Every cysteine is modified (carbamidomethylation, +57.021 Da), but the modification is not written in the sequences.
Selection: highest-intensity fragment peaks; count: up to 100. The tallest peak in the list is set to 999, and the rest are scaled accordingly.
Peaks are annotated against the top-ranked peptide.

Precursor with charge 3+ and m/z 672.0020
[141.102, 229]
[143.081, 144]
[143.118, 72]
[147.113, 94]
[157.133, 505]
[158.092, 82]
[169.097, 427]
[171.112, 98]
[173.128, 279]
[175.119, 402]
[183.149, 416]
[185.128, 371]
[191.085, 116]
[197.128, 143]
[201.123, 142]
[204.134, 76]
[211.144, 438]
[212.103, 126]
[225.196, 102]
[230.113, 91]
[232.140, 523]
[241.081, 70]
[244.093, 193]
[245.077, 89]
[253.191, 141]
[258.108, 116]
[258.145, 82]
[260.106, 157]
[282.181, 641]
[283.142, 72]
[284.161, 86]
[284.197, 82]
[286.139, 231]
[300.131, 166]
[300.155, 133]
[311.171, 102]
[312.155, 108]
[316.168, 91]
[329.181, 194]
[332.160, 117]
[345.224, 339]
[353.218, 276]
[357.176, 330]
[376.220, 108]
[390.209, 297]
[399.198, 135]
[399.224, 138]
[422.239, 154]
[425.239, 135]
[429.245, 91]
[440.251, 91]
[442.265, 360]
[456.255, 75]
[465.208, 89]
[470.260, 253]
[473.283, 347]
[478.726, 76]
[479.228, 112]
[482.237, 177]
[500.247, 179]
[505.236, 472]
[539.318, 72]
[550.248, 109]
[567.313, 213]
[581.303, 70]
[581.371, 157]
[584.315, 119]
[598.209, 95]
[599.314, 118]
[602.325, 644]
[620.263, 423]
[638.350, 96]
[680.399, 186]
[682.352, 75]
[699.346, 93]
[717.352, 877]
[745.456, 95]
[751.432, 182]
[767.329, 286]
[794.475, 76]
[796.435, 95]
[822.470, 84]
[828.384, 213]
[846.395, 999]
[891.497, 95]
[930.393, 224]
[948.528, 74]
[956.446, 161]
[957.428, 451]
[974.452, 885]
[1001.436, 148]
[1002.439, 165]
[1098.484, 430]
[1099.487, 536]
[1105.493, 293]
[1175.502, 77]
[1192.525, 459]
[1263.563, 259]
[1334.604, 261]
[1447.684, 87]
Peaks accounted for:
143.081: int AA
143.118: int GL-CO
157.133: a2
158.092: y1-NH3
171.112: int GL
175.119: y1
183.149: int LP-CO
185.128: b2
211.144: int LP
212.103: int AAS-H2O
230.113: int AAS
232.140: y2
244.093: int ADG
245.077: int ED
258.108: int QE
260.106: int MQ
282.181: int PLA
286.139: int DGL
300.155: b3
329.181: a4
345.224: y3
353.218: int PLAA
357.176: b4
440.251: int PLAAS
442.265: a5
456.255: y4-NH3
470.260: b5
473.283: y4
478.726: y8-H2O(2+)
539.318: a6
567.313: b6
584.315: y5-H2O
602.325: y5
680.399: b7
699.346: y6-H2O
717.352: y6
751.432: b8
794.475: a9
822.470: b9
828.384: y7-H2O
846.395: y7
891.497: b10-H2O
956.446: y8-H2O
957.428: y8-NH3
974.452: y8
1105.493: y9
1175.502: y10-NH3
1192.525: y10
1263.563: y11
1334.604: y12
1447.684: y13
Candidate: LADGLPLAASMQEDEQLGR, 99%
Chemical formula: C84H140N24O31S
Monoisotopic mass: 2012.9837 Da
Error: +0.2 ppm
Matched intensity: 64%
Species: Dicentrarchus labrax
Order not shown by the fragments: L1-A2

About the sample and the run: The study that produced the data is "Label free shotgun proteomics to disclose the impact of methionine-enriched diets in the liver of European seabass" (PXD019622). Biological source: Dicentrarchus labrax. Recorded for this sample: material: liver; time: 85 days of feeding. enzyme=trypsin. Run on Q Exactive.